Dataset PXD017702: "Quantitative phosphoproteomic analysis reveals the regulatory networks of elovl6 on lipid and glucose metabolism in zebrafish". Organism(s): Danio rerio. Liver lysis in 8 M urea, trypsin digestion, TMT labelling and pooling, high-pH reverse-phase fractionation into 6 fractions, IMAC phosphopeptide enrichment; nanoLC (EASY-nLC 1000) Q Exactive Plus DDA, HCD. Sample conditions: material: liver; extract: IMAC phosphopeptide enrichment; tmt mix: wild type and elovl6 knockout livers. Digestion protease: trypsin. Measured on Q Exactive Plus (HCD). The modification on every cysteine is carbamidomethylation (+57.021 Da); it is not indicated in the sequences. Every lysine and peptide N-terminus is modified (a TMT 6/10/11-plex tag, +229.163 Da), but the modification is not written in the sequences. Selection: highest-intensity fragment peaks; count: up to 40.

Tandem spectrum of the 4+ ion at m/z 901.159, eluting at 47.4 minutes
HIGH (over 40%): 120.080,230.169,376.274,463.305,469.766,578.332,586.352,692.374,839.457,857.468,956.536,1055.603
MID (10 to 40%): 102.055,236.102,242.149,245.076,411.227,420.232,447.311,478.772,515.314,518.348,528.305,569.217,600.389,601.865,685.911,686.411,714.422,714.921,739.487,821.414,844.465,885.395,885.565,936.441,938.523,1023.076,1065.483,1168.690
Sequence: WVAPSSVVLQDDNLNDEDT(+79.97)EEDENDSK
Match confidence: 0.99
Elemental formula: C142[13C]8H232N35[15N]2O63P
Theoretical neutral mass: 3600.6034 Da
Intensity explained: 64%
Bond coverage: 13 of 26
From protein: Exosome complex exonuclease RRP44 (dis3, A0A8M9Q0K2)
Location: 299-325
Organism: Danio rerio
Measured neutral mass: 3600.607 Da
Assignments: 102.055 = imm(E), 230.169 = tag ion, 242.149 = int(LQ), 245.076 = int(DE), 376.274 = y1, 463.305 = y2, 515.314 = b2, 578.332 = y3, 586.352 = b3, 692.374 = y4, 821.414 = y5, 839.457 = b6-H2O, 857.468 = b6, 936.441 = y6, 938.523 = b7-H2O, 956.536 = b7, 1055.603 = b8, 1065.483 = y7, 1168.690 = b9